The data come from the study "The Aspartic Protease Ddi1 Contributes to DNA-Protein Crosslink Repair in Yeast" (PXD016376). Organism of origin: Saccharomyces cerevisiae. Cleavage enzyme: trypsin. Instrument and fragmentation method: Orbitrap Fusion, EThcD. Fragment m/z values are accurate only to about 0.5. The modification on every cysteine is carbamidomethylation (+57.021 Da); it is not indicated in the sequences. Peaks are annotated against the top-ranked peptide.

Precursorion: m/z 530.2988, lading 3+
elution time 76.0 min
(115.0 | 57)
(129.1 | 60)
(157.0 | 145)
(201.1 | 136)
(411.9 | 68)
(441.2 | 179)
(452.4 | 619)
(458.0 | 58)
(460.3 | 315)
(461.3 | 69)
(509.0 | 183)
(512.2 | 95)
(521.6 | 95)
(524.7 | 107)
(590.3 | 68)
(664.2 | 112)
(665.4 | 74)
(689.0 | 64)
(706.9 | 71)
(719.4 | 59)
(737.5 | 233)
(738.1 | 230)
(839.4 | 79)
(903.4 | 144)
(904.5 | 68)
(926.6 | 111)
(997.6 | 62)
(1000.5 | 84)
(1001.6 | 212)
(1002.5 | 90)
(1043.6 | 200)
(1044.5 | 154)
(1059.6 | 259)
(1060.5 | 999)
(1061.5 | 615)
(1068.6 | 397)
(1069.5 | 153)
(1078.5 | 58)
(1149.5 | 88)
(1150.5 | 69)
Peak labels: z6 664.2, z10 1078.5, z11 +A 1149.5, z14++ +NPI 737.5, c4 441.2, c5 +A 512.2, c8 +TIL 839.4, c9 +S 926.6, c10 +A 997.6, c11 +A 1068.6, y1-H2O 129.1
Candidate: VNPIATILSAAMM[Oxidation]LK (confidence 50%) or VNPIATILSAAM[Oxidation]MLK (confidence 45%)
Same sequence; the site is what is uncertain.
Taxon: Saccharomyces cerevisiae